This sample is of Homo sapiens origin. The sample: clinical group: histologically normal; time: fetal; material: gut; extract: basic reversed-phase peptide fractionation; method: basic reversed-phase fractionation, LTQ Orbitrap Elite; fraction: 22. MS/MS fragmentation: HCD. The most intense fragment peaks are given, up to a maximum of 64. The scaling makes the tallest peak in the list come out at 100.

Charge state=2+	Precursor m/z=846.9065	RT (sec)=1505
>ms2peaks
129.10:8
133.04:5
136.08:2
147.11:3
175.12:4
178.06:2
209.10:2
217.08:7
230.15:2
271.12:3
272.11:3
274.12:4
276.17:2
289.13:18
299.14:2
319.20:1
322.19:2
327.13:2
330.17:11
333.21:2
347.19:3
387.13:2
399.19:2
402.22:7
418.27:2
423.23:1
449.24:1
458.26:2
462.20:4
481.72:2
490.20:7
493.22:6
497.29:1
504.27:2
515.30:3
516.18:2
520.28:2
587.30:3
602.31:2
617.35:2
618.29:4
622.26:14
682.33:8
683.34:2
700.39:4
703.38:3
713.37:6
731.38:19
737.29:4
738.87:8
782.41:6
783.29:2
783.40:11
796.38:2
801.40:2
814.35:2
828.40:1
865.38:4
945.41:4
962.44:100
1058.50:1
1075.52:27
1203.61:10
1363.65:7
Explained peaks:
ion	m/z
y1	175.12
y4	493.22
y5	622.26
y6	737.29
y7	865.38
y8	962.44
y8(2+)	481.72
y9	1075.52
y10	1203.61
y10(2+)	602.31
y11	1363.65
y11(2+)	682.33
y12(2+)	738.87
y13(2+)	796.38
b2	217.08
b3	330.17
b4	490.20
b5	618.29
b6	731.38
y8-NH3	945.41
y9-NH3	1058.50
b6-H2O	713.37
a4	462.20
a6	703.38
int IC(cam)	274.12
int C(cam)K	289.13
int IC(cam)K	402.22
int IC(cam)KL	515.30
imm(C(cam))	133.04
Peptide call: TDIC(cam)KLPKDEGTC(cam)R
Certainty: 99%
Mods: carbamidomethylation on C4 and carbamidomethylation on C13 | Formula: C68H117N21O25S2 | Theoretical neutral mass: 1691.7971 Da | Share of listed intensity explained: 76% | From protein: Collagen alpha-3(VI) chain (COL6A3, P12111) | Protein positions: 3109-3122 | Taxon: Homo sapiens | Precursor neutral mass: 1691.798 Da